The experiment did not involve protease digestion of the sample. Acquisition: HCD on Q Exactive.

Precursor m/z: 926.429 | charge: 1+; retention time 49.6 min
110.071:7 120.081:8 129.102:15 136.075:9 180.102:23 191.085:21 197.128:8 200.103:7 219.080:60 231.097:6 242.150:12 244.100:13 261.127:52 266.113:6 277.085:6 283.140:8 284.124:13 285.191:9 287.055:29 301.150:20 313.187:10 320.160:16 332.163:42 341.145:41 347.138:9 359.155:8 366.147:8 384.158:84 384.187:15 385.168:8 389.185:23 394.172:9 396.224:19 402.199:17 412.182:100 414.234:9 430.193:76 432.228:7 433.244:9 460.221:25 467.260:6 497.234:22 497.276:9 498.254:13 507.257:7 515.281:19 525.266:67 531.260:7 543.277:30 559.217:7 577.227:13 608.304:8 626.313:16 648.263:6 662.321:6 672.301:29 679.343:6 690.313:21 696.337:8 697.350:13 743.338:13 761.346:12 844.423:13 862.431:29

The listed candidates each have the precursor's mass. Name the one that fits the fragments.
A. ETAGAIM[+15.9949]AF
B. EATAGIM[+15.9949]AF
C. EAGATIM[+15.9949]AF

ETAGAIM[+15.9949]AF (A).

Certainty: 99%
Peak labels:
Imm-F: 120.08
int M[+15.9949]A-CO: 191.09
int AGA: 200.10
int M[+15.9949]A: 219.08
b2: 231.10
int GAI: 242.15
int IM[+15.9949]: 261.13
int TAGA: 301.15
int AGAI: 313.19
y3-CH4SO: 320.16
int AIM[+15.9949]: 332.16
b4-H2O: 341.15
b4: 359.16
y3-H2O: 366.15
y3: 384.16
int GAIM[+15.9949]: 389.19
a5: 402.20
b5-H2O: 412.18
b5: 430.19
y4-CH4SO: 433.24
a6: 515.28
b6-H2O: 525.27
b6: 543.28
b7-CH4SO: 626.31
a7: 662.32
b7-H2O: 672.30
b7: 690.31
y7: 696.34
b8-CH4SO: 697.35
b8-H2O: 743.34
b8: 761.35
precursor-CH4SO: 862.43